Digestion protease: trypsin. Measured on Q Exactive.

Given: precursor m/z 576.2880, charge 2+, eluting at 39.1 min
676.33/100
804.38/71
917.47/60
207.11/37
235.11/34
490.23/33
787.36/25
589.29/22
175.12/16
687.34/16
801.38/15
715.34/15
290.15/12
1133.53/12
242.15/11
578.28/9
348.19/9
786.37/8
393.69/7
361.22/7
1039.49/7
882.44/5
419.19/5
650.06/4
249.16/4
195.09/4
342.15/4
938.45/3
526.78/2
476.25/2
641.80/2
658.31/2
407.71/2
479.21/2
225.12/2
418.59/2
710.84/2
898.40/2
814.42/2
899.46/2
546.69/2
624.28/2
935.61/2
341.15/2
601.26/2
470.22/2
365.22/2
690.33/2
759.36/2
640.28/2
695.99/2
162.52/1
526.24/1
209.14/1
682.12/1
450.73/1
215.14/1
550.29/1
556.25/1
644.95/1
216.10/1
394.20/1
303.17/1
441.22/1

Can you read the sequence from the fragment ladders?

Given a precursor m/z of 576.2880 and a charge of 2+, the neutral mass equals 1150.561 Da.

y ladder from the C-terminus, baseline water + proton = 19.018:
y1 175.12: +156.10 = R
y2 290.15: +115.03 = D
y3 419.19: +129.04 = E
y4 490.23: +71.04 = A
y5 589.29: +99.06 = V
y6 676.33: +87.04 = S
y7 804.38: +128.05 = Q
y8 917.47: +113.09 = L/I
How far from the last y ion to MH+? 234.10 = a gap that may be A + Y, or F + S, or H + P (this step gives no order)

b ions, from the N-terminus, starting at a proton (1.007):
b2 235.11: +234.10 = a gap that may be A + Y, or F + S, or H + P (this step gives no order)
b3 348.19: +113.08 = L/I
b4 476.25: +128.06 = Q

These steps get as far as (234.10 Da)LQSVAEDR, leaving the gaps open. Any L could be I.

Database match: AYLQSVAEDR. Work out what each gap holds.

234.10 = AY (calculated 234.100)
Whole peptide: calculated 1150.562 Da, measured 1150.561.

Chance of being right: 99%
Identified fragments: 175.12: y1 +R, 290.15: y2 +D, 419.19: y3 +E, 490.23: y4 +A, 589.29: y5 +V, 676.33: y6 +S, 804.38: y7 +Q, 917.47: y8 +L, 235.11: b2 +AY, 348.19: b3 +L, 476.25: b4 +Q, 658.31: y6-H2O, 786.37: y7-H2O, 787.36: y7-NH3, 393.69: y7-H2O++, 899.46: y8-H2O, 450.73: y8-NH3++, 207.11: a2, 216.10: int QS, 242.15: int LQ